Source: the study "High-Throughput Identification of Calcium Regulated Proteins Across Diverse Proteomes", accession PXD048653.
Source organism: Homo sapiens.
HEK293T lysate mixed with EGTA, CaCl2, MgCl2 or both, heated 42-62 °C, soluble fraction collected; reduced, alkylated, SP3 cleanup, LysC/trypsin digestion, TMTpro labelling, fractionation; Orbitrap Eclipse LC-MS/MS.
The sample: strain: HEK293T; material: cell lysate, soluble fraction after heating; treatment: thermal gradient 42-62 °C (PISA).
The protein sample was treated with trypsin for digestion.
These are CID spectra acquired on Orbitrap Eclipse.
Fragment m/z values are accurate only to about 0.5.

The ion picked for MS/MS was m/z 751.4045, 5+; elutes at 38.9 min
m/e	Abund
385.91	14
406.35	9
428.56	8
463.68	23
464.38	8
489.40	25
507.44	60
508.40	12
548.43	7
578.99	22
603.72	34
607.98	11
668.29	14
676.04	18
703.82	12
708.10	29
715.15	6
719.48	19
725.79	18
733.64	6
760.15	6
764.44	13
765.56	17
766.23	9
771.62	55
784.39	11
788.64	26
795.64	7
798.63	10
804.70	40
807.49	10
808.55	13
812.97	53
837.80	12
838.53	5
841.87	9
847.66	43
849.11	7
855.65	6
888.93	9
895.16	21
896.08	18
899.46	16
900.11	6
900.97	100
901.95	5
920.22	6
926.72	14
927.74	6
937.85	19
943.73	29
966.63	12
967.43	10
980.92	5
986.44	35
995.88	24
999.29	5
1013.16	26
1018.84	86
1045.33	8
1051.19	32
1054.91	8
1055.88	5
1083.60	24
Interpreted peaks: 385.91: y6^2 | 899.46: y7 | 715.15: y19^3 | 900.97: y24^3 | 406.35: b1 | 507.44: b2 | 855.65: b6 | 926.72: b7 | 508.40: b2+i | 927.74: b7+i
Peptide: [TMTpro]-TTPPPGAQC[Carbamidomethyl]EVPASPQRPSRPGALPEQTRPLR (90%)
Mods: a TMTpro tag on the N-terminus and carbamidomethylation on C9
Molecular formula: C155[13C]7H267N49[15N]2O49S
Calculated mass: 3751.9865 Da
Precursor mass error: -0.1 ppm
Share of listed intensity explained: 20%
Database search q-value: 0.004
Protein: Polyadenylate-binding protein-interacting protein 1 (PAIP1, Q9H074)
Location: 64-95
Residues the ladder does not order: P3-G6, C9-A13, S14-P25, Q27-R32